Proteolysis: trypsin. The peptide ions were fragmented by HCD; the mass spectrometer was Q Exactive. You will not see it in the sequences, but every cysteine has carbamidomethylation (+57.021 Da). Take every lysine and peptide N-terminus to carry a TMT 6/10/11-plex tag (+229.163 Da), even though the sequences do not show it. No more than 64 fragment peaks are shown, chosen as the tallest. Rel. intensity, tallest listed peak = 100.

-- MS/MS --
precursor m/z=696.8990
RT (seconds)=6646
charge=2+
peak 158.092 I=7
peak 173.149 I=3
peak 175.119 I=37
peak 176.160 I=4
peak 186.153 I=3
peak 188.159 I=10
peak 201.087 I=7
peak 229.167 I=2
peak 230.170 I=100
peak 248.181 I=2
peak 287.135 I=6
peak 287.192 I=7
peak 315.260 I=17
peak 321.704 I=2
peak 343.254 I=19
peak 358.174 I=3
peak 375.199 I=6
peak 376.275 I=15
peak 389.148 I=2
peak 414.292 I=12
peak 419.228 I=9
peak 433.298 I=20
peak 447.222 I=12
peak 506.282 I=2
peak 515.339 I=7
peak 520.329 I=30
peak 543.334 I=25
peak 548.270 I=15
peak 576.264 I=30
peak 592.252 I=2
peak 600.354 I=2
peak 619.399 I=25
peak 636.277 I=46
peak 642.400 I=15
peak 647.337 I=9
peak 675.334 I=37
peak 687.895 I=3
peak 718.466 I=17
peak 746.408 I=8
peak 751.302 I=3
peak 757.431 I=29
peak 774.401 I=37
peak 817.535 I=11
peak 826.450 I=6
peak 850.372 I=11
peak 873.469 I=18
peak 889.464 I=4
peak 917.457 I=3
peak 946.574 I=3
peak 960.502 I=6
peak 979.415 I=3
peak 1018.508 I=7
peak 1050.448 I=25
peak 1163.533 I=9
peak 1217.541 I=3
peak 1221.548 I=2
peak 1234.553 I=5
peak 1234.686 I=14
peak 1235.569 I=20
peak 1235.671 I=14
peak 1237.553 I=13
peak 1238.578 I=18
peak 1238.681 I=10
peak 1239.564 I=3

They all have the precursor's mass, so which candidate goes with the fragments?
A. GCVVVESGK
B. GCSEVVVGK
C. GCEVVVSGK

Choice C (GCEVVVSGK). Matched b and y fragment ions: 8 for A, 6 for B and 14 for C.

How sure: 99%
Fragment ions: y1+ +K 376.275 | y2+ +G 433.298 | y3+ +S 520.329 | y4+ +V 619.399 | y5+ +V 718.466 | y6+ +V 817.535 | y7+ +E 946.574 | b1+ +G 287.192 | b2+ +C 447.222 | b3+ +E 576.264 | b4+ +V 675.334 | b5+ +V 774.401 | b6+ +V 873.469 | b7+ +S 960.502 | a2+ 419.228 | a3+ 548.270 | a4+ 647.337 | a5+ 746.408 | parent-H2O++ 687.895 | int CEV 389.148 | whole tag 230.170
Looks chimeric with: IAEVDCTAER, 2+, precursor 696.85. Ions: y1+ 175.119 | y3+ 375.199 | b2+ 414.292 | b3+ 543.334 | y5+ 636.277 | b4+ 642.400 | y6+ 751.302 | b5+ 757.431 | y7+ 850.372 | b6+ 917.457 | y8+ 979.415 | b7+ 1018.508 | y9+ 1050.448